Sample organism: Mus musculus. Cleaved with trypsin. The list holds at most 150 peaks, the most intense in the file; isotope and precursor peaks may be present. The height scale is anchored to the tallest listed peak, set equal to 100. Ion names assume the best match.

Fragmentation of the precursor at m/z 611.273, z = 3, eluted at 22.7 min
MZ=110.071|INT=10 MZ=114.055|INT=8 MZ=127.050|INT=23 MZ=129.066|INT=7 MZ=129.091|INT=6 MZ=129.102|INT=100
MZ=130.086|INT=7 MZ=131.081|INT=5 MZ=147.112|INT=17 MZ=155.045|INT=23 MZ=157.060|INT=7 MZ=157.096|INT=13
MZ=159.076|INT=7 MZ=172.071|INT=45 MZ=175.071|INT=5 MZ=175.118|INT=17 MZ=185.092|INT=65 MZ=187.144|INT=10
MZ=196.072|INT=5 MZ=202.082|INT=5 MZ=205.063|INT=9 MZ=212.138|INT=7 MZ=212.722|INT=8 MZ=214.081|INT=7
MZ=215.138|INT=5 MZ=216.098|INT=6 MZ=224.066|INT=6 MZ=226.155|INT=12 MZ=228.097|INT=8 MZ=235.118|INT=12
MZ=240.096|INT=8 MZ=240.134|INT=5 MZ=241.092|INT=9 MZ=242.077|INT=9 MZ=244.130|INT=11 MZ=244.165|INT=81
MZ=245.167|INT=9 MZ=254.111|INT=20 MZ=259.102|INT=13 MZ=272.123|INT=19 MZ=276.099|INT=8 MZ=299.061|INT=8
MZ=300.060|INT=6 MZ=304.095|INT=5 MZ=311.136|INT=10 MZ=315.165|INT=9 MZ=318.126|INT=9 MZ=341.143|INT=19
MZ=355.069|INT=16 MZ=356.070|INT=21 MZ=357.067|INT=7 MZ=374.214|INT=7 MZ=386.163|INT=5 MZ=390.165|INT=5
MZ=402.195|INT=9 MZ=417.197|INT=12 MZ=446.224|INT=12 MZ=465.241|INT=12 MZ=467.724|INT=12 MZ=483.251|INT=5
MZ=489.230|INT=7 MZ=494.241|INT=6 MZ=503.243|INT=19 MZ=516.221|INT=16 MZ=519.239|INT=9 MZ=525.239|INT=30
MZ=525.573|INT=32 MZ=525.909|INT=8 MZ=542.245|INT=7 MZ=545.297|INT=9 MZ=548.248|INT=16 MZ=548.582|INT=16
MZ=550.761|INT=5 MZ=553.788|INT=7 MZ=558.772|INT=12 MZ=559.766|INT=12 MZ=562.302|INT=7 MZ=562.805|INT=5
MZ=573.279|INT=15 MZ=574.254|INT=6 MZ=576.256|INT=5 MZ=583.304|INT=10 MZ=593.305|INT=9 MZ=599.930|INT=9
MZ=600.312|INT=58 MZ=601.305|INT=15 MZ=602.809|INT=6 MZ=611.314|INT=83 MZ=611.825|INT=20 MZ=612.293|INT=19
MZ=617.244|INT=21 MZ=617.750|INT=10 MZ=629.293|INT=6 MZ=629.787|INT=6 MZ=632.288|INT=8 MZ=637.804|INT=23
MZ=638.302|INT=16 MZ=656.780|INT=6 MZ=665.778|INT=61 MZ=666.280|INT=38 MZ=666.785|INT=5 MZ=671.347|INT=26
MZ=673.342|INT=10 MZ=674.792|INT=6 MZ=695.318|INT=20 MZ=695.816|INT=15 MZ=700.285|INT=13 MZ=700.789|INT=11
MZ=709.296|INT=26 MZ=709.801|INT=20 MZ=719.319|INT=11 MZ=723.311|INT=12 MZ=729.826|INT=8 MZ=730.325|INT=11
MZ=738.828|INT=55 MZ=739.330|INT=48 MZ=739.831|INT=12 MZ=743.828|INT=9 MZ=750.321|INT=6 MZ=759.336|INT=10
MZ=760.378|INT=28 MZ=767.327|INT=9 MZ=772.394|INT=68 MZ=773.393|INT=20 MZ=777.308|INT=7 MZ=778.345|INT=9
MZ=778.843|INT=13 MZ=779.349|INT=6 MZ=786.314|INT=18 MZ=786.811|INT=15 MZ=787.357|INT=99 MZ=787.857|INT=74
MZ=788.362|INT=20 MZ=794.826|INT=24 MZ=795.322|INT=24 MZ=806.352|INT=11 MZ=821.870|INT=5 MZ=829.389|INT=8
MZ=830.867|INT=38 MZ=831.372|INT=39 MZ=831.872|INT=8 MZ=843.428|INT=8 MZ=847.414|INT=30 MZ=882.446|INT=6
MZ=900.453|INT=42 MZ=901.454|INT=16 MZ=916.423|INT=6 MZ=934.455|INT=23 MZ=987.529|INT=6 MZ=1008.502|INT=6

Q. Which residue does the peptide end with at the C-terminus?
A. Lysine (K).

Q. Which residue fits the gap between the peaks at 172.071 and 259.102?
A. Gap: 87.031 | Match: serine (S) | Residue mass: 87.032

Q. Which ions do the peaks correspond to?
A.
mz,ion
129.102,y1-H2O
787.357,y13^2
244.165,y2
787.857,y13^2 M+1
738.828,y12^2
739.330,y12^2 M+1
172.071,b2
831.372,y14^2 M+1
830.867,y14^2
525.573,y13^3 M+1
525.239,y13^3
795.322,b14^2 M+1
794.826,b14^2
155.045,b2-NH3
637.804,y10^2
788.362,y13^2 M+2
695.318,y11^2
254.111,int SPS-H2O
272.123,int SPS
786.314,b14-NH3^2
147.112,y1
638.302,y10^2 M+1
786.811,b14-NH3^2 M+1
573.279,y9^2
695.816,y11^2 M+1
259.102,b3
778.843,y13-NH3^2
226.155,y2-H2O
739.831,y12^2 M+2
465.241,y7^2
730.325,y12-NH3^2
778.345,y13-H2O^2
241.092,b3-H2O
245.167,y2 M+1
242.077,b3-NH3
525.909,y13^3 M+2
831.872,y14^2 M+2
729.826,y12-H2O^2
130.086,y1-NH3
779.349,y13-NH3^2 M+1
629.293,y10-NH3^2
821.870,y14-H2O^2

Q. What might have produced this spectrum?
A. GNSPSDESEERERDPK, confident